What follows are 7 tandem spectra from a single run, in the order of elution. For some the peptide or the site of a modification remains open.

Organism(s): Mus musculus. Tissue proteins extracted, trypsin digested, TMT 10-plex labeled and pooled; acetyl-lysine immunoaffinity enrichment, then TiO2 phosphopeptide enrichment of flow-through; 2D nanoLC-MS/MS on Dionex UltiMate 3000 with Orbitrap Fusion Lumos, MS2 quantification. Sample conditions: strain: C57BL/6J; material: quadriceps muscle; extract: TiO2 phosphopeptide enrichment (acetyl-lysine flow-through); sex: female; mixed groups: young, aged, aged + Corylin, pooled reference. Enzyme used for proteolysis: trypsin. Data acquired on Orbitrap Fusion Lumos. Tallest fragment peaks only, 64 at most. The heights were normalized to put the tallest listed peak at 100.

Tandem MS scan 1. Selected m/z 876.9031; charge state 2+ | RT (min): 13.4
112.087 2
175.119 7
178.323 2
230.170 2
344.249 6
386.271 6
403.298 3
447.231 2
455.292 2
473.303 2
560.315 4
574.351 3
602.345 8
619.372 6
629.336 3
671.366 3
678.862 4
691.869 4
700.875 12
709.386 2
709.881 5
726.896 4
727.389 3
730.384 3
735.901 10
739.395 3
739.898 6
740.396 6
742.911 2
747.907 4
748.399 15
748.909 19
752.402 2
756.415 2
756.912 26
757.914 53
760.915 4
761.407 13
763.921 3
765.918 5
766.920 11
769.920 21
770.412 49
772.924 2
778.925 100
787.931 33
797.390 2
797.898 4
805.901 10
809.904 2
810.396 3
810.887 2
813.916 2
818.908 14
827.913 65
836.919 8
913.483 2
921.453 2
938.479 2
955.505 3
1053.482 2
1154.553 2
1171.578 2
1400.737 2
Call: (+229.16)-RSES(+79.97)RTS(+79.97)LGSQR, fairly confident; else (+229.16)-RSES(+79.97)RT(+79.97)SLGSQR, doubtful
Molecular formula: C60[13C]4H116N23[15N]O29P2; Theoretical neutral mass: 1751.7920 Da; Stretches of unproven order: S4-S7, G9-Q11
Matched peaks for the leading candidate:
Imm-R-NH3 112.087
y1 175.119
whole tag 230.170
b1 386.271
y4 447.231
b2-H2O 455.292
b2 473.303
y5 560.315
a3 574.351
b3 602.345
y6-H3PO4 629.336
b4-H3PO4 671.366
y7-H3PO4 730.384
precursor-H3PO4++ 827.913
y9-H3PO4 1053.482

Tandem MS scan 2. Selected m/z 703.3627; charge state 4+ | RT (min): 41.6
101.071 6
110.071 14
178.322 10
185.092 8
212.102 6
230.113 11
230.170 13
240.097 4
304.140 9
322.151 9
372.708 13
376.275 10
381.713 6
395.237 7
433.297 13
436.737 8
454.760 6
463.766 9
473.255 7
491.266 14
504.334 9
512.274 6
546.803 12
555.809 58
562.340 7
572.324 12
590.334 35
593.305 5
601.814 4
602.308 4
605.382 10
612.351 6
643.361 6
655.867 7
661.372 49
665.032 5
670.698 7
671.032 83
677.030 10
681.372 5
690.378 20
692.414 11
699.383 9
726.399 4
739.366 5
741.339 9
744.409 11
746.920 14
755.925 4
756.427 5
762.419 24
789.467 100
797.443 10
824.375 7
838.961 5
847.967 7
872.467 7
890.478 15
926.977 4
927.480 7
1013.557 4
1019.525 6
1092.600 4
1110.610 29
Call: (+229.16)-SSSVATQQTTLS(+79.97)SIPSHPSTAGK(+229.16), tentative; else (+229.16)-SSSVATQQTT(+79.97)LSSIPSHPSTAGK(+229.16), doubtful; else (+229.16)-SSSVATQQTTLSS(+79.97)IPSHPSTAGK(+229.16), doubtful; else (+229.16)-SSSVATQQT(+79.97)TLSSIPSHPSTAGK(+229.16), doubtful
Matched peaks for the leading candidate:
Imm-Q 101.071
Imm-H 110.071
internal PS 185.092
internal TQ-H2O 212.102
internal TQ 230.113
whole tag 230.170
internal PSH-H2O 304.140
internal PSH 322.151
y1 376.275
y6++ 395.237
y2 433.297
y7-H2O++ 454.760
y7++ 463.766
b3-H2O 473.255
b3 491.266
y3 504.334
y9-H2O++ 546.803
y9++ 555.809
a4 562.340
b4-H2O 572.324
b4 590.334
y4 605.382
y10++ 612.351
b5-H2O 643.361
y11++ 655.867
b5 661.372
y12-H3PO4++ 690.378
y5 692.414
y12++ 739.366
b6-H2O 744.409
y13-H3PO4++ 746.920
b6 762.419
y6 789.467
y14-H3PO4++ 797.443
y15-H3PO4++ 847.967
b7-H2O 872.467
b7 890.478
y8 1013.557
y9-H2O 1092.600
y9 1110.610

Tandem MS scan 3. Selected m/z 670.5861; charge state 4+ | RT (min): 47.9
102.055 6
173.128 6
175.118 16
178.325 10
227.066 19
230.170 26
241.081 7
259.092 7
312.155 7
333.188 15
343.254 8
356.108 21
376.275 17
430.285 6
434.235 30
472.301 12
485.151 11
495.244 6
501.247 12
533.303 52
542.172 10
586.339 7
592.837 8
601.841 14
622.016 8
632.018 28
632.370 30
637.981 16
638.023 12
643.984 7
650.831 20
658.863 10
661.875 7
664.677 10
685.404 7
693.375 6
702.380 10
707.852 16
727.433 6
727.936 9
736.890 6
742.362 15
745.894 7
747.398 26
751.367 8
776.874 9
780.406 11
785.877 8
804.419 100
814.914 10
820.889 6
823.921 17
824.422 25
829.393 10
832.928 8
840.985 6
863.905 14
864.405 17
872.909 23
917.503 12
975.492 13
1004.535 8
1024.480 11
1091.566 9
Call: (+229.16)-LSS(+79.97)SK(+229.16)SGDNSSSSLGDVVTGTR, tentative; else (+229.16)-LSSS(+79.97)K(+229.16)SGDNSSSSLGDVVTGTR, tentative
Matched peaks for the leading candidate:
y1 175.118
whole tag 230.170
y3 333.188
b1 343.254
b2 430.285
y4 434.235
b5-H3PO4++ 472.301
y5 533.303
b4-H3PO4 586.339
b8-H3PO4++ 601.841
y6 632.370
b8++ 650.831
b9-H3PO4++ 658.863
b10-H3PO4++ 702.380
b9++ 707.852
b10-H2O++ 742.362
b11-H3PO4++ 745.894
y7 747.398
b10++ 751.367
b11-H2O++ 785.877
y8 804.419
b12-H2O++ 829.393
b13-H3PO4++ 832.928
b13-H2O++ 872.909
y9 917.503
b16-H3PO4++ 975.492
y10 1004.535
b16++ 1024.480
y11 1091.566

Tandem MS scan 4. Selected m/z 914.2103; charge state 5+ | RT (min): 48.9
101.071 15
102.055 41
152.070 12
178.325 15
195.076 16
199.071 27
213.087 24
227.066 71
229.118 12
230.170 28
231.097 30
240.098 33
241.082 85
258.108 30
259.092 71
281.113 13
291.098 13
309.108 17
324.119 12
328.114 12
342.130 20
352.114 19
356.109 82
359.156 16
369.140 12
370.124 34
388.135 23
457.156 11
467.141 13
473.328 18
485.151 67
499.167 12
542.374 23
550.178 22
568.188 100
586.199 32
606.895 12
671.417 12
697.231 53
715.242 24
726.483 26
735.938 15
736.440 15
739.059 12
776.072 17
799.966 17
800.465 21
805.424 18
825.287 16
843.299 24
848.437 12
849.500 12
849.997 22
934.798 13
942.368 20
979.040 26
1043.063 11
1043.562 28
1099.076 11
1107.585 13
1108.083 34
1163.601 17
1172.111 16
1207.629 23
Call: (+42.01)-SDEETEQVEEQYEEEEEAQEEEEVQEEEK(+229.16)PRPK(+229.16), fairly confident
Molecular formula: C184[13C]8H294N44[15N]2O82; Theoretical neutral mass: 4566.0459 Da; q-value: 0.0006; Stretches of unproven order: S1-Q19, P30-R31, P32-K33
Matched peaks:
Imm-Q 101.071
a1 102.055
b2-H2O 227.066
whole tag 230.170
b3-H2O 356.109
internal TEQ 359.156
internal EEE-H2O 370.124
internal EEE 388.135
y2 473.328
b4-H2O 485.151
y5++ 542.374
b5-H2O 586.199
y6++ 606.895
y7++ 671.417
b6-H2O 715.242
y4 726.483
y8++ 735.938
y8++ M+1 736.440
y9++ 799.966
y9++ M+1 800.465
b7-H2O 843.299
y10++ 849.500
y10++ M+1 849.997
b8-H2O 942.368
y13++ 1043.063
y14-NH3++ 1099.076
y14++ 1107.585

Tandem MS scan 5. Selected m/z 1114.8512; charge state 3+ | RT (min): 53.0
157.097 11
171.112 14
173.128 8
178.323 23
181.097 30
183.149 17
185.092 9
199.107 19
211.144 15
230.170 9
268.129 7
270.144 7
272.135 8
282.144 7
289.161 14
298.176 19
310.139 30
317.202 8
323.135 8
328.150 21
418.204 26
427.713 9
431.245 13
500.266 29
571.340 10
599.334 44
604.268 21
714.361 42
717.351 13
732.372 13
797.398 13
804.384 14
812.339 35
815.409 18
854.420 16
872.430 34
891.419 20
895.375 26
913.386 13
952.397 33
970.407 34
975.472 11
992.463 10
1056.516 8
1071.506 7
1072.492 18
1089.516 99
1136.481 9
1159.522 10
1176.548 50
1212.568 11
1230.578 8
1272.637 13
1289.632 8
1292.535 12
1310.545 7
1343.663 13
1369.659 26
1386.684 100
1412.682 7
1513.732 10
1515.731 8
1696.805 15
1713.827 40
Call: (+229.16)-SNS(+79.97)VDTGPSSSLSTPTEPLSPTSSLGEERN, confident
Molecular formula: C131[13C]4H222N36[15N]O59P; Theoretical neutral mass: 3341.5351 Da; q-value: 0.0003; Stretches of unproven order: S3-D5, P8-T14, P15-T16, G26-E27, R29-N30
Matched peaks:
internal PS-CO 157.097
internal LG 171.112
internal TP-H2O 181.097
internal PL-CO 183.149
internal PS 185.092
internal TP 199.107
internal PL 211.144
whole tag 230.170
y2-NH3 272.135
y2 289.161
internal PLS 298.176
internal PTE-H2O 310.139
b1 317.202
internal PTE 328.150
y3 418.204
b2 431.245
b3-H3PO4 500.266
b4-H3PO4 599.334
y5 604.268
b5-H3PO4 714.361
y6 717.351
y7 804.384
b5 812.339
b6-H3PO4 815.409
b7-H3PO4 872.430
y8 891.419
b6-H2O 895.375
b6 913.386
b7-H2O 952.397
b7 970.407
y9 992.463
b9-H3PO4 1056.516
y10-H2O 1071.506
y10-NH3 1072.492
y10 1089.516
b9-H2O 1136.481
y11-NH3 1159.522
y11 1176.548
b11-H3PO4 1230.578
y12 1289.632
b11-H2O 1310.545
b12-H3PO4 1343.663
y13-NH3 1369.659
y13 1386.684
y14 1515.731
y16-NH3 1696.805
y16 1713.827

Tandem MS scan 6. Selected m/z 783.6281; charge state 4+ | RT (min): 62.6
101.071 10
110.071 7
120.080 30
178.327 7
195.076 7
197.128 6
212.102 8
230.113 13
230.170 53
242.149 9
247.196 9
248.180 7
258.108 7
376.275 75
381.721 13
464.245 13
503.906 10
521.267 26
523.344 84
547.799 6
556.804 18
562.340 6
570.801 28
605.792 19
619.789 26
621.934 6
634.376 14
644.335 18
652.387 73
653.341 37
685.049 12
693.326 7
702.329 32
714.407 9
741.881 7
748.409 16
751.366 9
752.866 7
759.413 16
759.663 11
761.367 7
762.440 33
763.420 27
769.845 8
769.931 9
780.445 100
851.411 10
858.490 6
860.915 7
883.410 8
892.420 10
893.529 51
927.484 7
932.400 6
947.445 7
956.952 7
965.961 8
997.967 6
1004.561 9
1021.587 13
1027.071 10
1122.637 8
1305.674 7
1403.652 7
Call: (+229.16)-RAGAEGSS(+79.97)NVFSM(+15.99)FDQTQIQEFK(+229.16), tentative; else (+229.16)-RAGAEGS(+79.97)SNVFSM(+15.99)FDQTQIQEFK(+229.16), tentative
Matched peaks for the leading candidate:
Imm-Q 101.071
Imm-F 120.080
internal QT-H2O 212.102
internal QT 230.113
whole tag 230.170
internal QI 242.149
internal QE 258.108
y1 376.275
y4-H2O++ 381.721
b8-H3PO4++ 464.245
b9-H3PO4++ 521.267
y2 523.344
b10-H3PO4++ 570.801
b10++ 619.789
y3-H2O 634.376
b11-H3PO4++ 644.335
y3 652.387
b11++ 693.326
b5 714.407
b13-H3PO4++ 761.367
y4-H2O 762.440
y4-NH3 763.420
y4 780.445
b15-H3PO4++ 892.420
y5 893.529
b8-H3PO4 927.484
b15-H2O++ 932.400
y6-NH3 1004.561
y6 1021.587
y7 1122.637

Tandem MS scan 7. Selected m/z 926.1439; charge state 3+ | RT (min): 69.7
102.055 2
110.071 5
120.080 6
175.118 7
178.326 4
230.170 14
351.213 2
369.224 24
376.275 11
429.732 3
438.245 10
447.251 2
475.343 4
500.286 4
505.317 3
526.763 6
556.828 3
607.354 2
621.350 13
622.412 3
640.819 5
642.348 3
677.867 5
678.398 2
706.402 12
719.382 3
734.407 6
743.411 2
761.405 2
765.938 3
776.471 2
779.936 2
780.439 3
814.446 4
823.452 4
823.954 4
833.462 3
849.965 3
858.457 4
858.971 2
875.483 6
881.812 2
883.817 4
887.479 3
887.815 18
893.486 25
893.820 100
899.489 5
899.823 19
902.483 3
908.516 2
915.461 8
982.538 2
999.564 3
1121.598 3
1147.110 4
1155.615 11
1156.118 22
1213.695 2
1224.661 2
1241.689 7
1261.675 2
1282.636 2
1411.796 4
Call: (+229.16)-LRLEEELELGFSASPPSRS(+79.97)PPR, leaning; else (+229.16)-LRLEEELELGFSAS(+79.97)PPSRSPPR, doubtful
Matched peaks for the leading candidate:
Imm-E 102.055
Imm-F 120.080
y1 175.118
whole tag 230.170
y3-H2O 351.213
y3 369.224
y4-H3PO4 438.245
b6++ 500.286
b7++ 556.828
b8++ 621.350
b10++ 706.402
y14-H3PO4++ 719.382
b11++ 779.936
b11++ M+1 780.439
b12-H2O++ 814.446
b12++ 823.452
b12++ M+1 823.954
b13-H2O++ 849.965
b13++ 858.971
y8-H3PO4 875.483
precursor-H3PO4+++ 893.486
b14++ 902.483
b6-NH3 982.538
b6 999.564
b19-H3PO4++ 1155.615
b19-H3PO4++ M+1 1156.118
a8 1213.695
b8-NH3 1224.661
b8 1241.689
b10 1411.796